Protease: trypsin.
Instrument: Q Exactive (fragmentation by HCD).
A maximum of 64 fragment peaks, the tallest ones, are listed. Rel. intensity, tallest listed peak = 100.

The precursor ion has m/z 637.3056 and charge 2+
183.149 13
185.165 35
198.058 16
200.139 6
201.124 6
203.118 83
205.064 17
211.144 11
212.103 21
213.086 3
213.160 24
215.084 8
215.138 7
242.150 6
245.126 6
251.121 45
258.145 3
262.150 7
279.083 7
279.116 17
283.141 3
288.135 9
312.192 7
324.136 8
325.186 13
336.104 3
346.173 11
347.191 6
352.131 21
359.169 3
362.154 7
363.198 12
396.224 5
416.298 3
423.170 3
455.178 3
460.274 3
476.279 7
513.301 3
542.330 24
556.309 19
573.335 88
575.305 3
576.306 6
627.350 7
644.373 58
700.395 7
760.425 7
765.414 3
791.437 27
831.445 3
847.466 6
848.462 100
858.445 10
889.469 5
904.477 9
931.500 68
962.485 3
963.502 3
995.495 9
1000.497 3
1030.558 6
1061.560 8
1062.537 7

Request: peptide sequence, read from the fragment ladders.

From precursor m/z 637.3056 and charge 2+, the neutral mass comes to 1272.597 Da.

Series: y; read from: C-terminus; start: water plus a proton (19.018):
y2 262.150: +243.132 = a gap that fits D + K, or R + S (order open)
y3 363.198: +101.048 = T
y4 476.279: +113.081 = L/I
y5 573.335: +97.056 = P
y6 644.373: +71.038 = A
y7 791.437: +147.064 = F
y8 848.462: +57.025 = G
y9 995.495: +147.033 = M(+15.99)
Gap between the last y ion and the whole peptide (MH+): 278.11 = a gap that fits D + Y, or F + M (order open)

Partial sequence: [278.11]M(ox)GFAPLT[243.132]. L = Leu or Ile.

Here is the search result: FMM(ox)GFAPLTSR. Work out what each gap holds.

The gap of 278.11 is FM, calculated 278.109.
The gap of 243.132 is SR, calculated 243.133.
Its calculated mass is 1272.600 Da, and the precursor gives 1272.597.

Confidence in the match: 0.99
Fragment assignments: 848.46 is y8; 573.34 is y5; 931.50 is y9-CH4SO; 644.37 is y6; 251.12 is a2; 791.44 is y7; 352.13 is internal-M(ox)GF; 556.31 is y5-NH3; 205.06 is internal-M(ox)G; 279.12 is b2; 183.15 is internal-PL-CO; 363.20 is y3; 346.17 is y3-NH3; 211.14 is internal-PL; 995.50 is y9; 362.15 is b3-CH4SO; 627.35 is y6-NH3; 312.19 is internal-PLT; 1062.54 is y10-CH4SO; 262.15 is y2; 215.14 is internal-LT; 279.08 is internal-MM(ox); 476.28 is y4; 245.13 is y2-NH3; 396.22 is y7++; 423.17 is internal-M(ox)GFA; 336.10 is internal-MM(ox)G